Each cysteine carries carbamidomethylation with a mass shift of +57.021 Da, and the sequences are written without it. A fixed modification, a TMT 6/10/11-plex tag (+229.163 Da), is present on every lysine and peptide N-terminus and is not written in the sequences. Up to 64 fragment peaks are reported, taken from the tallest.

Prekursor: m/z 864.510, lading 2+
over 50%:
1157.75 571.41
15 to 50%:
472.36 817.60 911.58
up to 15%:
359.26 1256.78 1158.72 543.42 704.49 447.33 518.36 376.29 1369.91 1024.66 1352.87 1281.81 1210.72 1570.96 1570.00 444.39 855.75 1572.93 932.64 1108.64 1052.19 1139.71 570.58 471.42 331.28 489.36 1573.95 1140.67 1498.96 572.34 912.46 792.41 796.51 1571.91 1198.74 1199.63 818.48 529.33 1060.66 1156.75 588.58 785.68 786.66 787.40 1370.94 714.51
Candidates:
  ELVPQDLWAAK | firm, 99%
Cleavages seen: 9 of 10
From protein: Integrator complex subunit 10 (INTS10, Q9NVR2)
Location: 16-26
Protein's organism: Homo sapiens
Precursor neutral mass: 1727.005 Da
Residues the ladder does not order: P4-Q5
What each peak is: 376.29 = y1+, 447.33 = y2+, 518.36 = y3+, 704.49 = y4+, 817.60 = y5+, 932.64 = y6+, 1157.75 = y8+, 1256.78 = y9+, 1369.91 = y10+, 359.26 = b1+, 472.36 = b2+, 571.41 = b3+, 796.51 = b5+, 911.58 = b6+, 1024.66 = b7+, 1210.72 = b8+, 1281.81 = b9+, 1139.71 = y8-H2O+, 331.28 = a1+, 444.39 = a2+, 543.42 = a3+, 855.75 = precursor-H2O++, 572.34 = b3+ M+1, 818.48 = y5+ M+1, 912.46 = b6+ M+1, 1158.72 = y8+ M+1, 1370.94 = y10+ M+1

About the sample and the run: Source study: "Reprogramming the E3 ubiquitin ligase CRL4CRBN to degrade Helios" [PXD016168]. The origin of the sample is Homo sapiens. Cleaved with trypsin. The instrument in this experiment was Orbitrap Fusion Lumos; ions were fragmented by CID. MS2 resolution: low (0.5 m/z tolerance).